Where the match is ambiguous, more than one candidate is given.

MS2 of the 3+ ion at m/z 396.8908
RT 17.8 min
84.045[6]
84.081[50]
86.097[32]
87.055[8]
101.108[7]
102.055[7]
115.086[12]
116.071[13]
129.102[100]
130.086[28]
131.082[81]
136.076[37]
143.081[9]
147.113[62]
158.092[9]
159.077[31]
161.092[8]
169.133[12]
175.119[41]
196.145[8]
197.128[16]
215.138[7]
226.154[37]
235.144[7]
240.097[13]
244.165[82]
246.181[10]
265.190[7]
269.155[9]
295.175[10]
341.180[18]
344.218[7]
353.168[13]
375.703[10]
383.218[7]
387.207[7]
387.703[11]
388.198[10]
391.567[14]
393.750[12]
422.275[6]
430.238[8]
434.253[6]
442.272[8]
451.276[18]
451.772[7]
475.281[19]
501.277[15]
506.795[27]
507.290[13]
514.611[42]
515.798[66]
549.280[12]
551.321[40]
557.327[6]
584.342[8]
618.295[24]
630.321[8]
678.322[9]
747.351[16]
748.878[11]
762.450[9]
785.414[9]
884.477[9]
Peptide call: SAEEREKLVK, 0.99
Modifications: none
Formula: C50H89N15O18
Calculated monoisotopic mass: 1187.6510 Da
Share of listed intensity explained: 46%
Cleavages seen: 5 of 9
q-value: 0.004
From protein: T-complex protein 1 subunit zeta (Cct6a, P80317)
Precursor neutral mass: 1187.651 Da
Residues the ladder does not order: E4-L8
Fragment ions:
84.045 imm(E-H2O)
84.081 imm(K-NH3)
86.097 imm(L/I)
101.108 imm(K)
102.055 imm(E)
129.102 y(1)-H2O+
130.086 y(1)-NH3+
131.082 a(2)+
147.113 y(1)+
159.077 b(2)+
246.181 y(2)+
442.272 y(7)-H2O++
451.276 y(7)++
506.795 y(8)-H2O++
507.290 y(8)-NH3++
515.798 y(8)++
551.321 y(9)++

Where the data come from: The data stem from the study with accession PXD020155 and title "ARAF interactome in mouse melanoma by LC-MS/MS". The sample was prepared from Mus musculus. The sample: strain: NRAS-mutated mouse melanoma cells; material: cultured melanoma cells; medium: HAM F-12 with 10% fetal bovine serum; extract: anti-ARAF immunoprecipitation, on-bead tryptic digest. Digestion enzyme: trypsin. The mass spectrometer used was Q Exactive HF-X, with HCD as the fragmentation method.